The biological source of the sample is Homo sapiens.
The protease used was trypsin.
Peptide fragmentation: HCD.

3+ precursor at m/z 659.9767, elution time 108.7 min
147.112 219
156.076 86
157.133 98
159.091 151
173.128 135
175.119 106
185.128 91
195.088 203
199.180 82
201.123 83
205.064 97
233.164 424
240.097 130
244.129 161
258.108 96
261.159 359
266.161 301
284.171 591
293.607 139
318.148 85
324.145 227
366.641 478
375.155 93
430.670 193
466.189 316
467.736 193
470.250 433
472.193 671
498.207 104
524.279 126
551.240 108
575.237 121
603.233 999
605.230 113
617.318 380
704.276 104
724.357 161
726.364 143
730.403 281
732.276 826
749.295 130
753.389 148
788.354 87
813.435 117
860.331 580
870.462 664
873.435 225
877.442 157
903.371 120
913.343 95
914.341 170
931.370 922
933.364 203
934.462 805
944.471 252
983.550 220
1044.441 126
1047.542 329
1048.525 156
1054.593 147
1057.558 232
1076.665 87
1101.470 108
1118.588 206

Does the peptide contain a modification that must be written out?
Yes. Reportable: oxidation on M11.

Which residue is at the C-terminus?
K, that is, lysine.

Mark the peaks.
* 147.112 = y1
* 284.171 = y2
* 470.250 = y3
* 617.318 = y4
* 730.403 = y5
* 877.442 = y6
* 934.462 = y7
* 467.736 = y7++
* 1047.542 = y8
* 524.279 = y8++
* 1118.588 = y9
* 195.088 = b2
* 472.193 = b4
* 603.233 = b5
* 732.276 = b6
* 366.641 = b6++
* 860.331 = b7
* 430.670 = b7++
* 931.370 = b8
* 466.189 = b8++
* 1101.470 = b10
* 551.240 = b10++
* 266.161 = y2-H2O
* 813.435 = y6-CH4SO
* 870.462 = y7-CH4SO
* 983.550 = y8-CH4SO
* 293.607 = b5-NH3++
* 914.341 = b8-NH3
* 575.237 = a5
* 704.276 = a6
* 903.371 = a8
* 157.133 = internal AL-CO
* 185.128 = internal AL
* 205.064 = internal GM[Oxidation]
* 240.097 = internal EQ-H2O
* 258.108 = internal EQ
* 318.148 = internal LGM[Oxidation]
* 324.145 = internal WH
* 159.091 = imm W

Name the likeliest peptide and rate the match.
1. HGYNMEQALGM[Oxidation]LFWHK, 0.99
Probable second peptide in the scan: FLIAFSYELSK [z=2] - b2 261.159, y6 726.364, y7 873.435, y8 944.471, y9 1057.558